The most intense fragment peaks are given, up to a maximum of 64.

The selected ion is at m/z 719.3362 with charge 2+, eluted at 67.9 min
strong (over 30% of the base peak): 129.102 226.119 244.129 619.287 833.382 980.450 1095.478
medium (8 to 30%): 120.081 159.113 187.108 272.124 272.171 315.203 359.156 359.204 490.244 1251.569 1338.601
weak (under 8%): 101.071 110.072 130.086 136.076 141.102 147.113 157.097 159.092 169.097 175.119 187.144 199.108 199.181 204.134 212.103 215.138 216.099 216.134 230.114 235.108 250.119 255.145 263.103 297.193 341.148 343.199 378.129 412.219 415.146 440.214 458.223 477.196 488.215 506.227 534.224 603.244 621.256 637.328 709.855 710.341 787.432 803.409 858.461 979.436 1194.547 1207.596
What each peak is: [(120.08, "immonium F"), (129.10, "int GV-28"), (157.10, "int GV"), (159.11, "a2"), (169.10, "b2-18"), (175.12, "y1"), (187.11, "b2"), (216.13, "a3"), (226.12, "b3-18"), (235.11, "int DF-28"), (244.13, "b3"), (255.15, "y2-17"), (263.10, "int DF"), (272.12, "int GVD"), (272.17, "y2"), (315.20, "a4"), (343.20, "b4"), (359.16, "int SGVD"), (378.13, "int DFD"), (440.21, "b5-18"), (458.22, "b5"), (477.20, "int VDFD"), (490.24, "y4"), (619.29, "y5"), (833.38, "y7"), (980.45, "y8"), (1194.55, "y10"), (1251.57, "y11"), (1338.60, "y12")]
Call: VSGVDFDVEM[+15.9949]APR - 0.99
Precursor mass error: -1.9 ppm
Intensity explained: 66%
Backbone bonds with an ion: 10 of 12
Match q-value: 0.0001
Protein match: UDP-glucose 4-epimerase (galE, A0ABX6ELG7)
Location: 270-282
Measured neutral mass: 1436.658 Da
Residues whose order the peaks leave open: D7-V8, M10-A11

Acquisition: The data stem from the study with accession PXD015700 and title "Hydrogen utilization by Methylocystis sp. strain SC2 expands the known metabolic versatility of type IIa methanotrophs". The biological source of the sample is Methylocystis hydrogenophila. Conditions of this sample: strain: SC2; material: cells. Protease used: trypsin. The experiment used Q Exactive as its mass spectrometer.